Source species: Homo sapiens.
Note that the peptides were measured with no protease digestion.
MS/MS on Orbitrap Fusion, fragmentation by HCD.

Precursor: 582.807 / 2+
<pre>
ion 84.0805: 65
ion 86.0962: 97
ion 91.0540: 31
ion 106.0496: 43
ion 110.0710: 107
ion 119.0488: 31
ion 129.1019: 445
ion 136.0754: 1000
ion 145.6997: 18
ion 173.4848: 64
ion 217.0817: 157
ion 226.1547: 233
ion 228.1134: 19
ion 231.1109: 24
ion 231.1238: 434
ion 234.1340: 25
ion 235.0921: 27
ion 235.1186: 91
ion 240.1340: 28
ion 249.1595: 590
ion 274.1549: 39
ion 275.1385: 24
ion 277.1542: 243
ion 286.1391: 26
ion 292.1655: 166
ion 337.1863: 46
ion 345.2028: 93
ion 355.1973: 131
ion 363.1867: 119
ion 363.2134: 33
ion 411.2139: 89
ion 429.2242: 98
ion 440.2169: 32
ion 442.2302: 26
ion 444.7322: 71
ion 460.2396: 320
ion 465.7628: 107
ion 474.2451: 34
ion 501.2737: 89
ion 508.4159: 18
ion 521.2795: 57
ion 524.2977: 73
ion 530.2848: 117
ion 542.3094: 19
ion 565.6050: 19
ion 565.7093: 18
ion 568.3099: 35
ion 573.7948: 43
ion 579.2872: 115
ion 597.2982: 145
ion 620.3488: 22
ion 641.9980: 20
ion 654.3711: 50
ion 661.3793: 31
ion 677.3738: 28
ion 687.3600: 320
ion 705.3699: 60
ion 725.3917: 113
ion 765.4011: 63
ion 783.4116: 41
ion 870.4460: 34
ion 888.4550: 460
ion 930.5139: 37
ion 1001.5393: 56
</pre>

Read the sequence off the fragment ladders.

For precursor m/z 582.807 and charge 2+: neutral mass 1163.599 Da.

In the y series, reading runs from the C-terminus and begins at water plus a proton (19.018):
y1 106.0496: +87.0318 = S
y2 235.0921: +129.0425 = E
y3 363.1867: +128.0946 = K
y4 460.2396: +97.0529 = P
y5 597.2982: +137.0586 = H
y6 725.3917: +128.0935 = K
y7 888.4550: +163.0633 = Y
y8 1001.5393: +113.0843 = L/I
Last y ion to MH+: 163.07 = Y

b series from the N-terminal end, starting value H+ (1.007):
b2 277.1542: +276.1469 = a gap that could be L/I + Y
b3 440.2169: +163.0627 = Y
b4 568.3099: +128.0930 = K
b5 705.3699: +137.0600 = H
b7 930.5139: +225.1440 = a gap that could be K + P
Taking water and the last b ion from MH+ leaves 216.08 = a gap that could be C + L/I, or D + T, or E + S

The matching peptide is YLYKHPKES; 1163.598 Da is its calculated mass. These steps cannot tell L from I.

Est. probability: 0.99
Fragment ions:
- immonium Y, 136.0754
- a2, 249.1595
- y7, 888.4550
- y4, 460.2396
- b5-18, 687.3600
- b2, 277.1542
- int. PK, 226.1547
- int. YK, 292.1655
- y2-18, 217.0817
- y5, 597.2982
- int. PKE, 355.1973
- y3, 363.1867
- b8^2, 530.2848
- y5-18, 579.2872
- y6, 725.3917
- immonium H, 110.0710
- b7^2, 465.7628
- int. YKH, 429.2242
- immonium L/I, 86.0962
- int. HP, 235.1186
- y8^2, 501.2737
- y7^2, 444.7322
- immonium K-17, 84.0805
- b5, 705.3699
- b8-18^2, 521.2795
- y8, 1001.5393
- int. PKE-18, 337.1863
- y1, 106.0496
- precursor-18^2, 573.7948
- b7, 930.5139
- b4, 568.3099
- y7-18, 870.4460
- int. KHP, 363.2134
- b3, 440.2169
- a5, 677.3738
- y2, 235.0921
- y4-18, 442.2302
- int. LYKH, 542.3094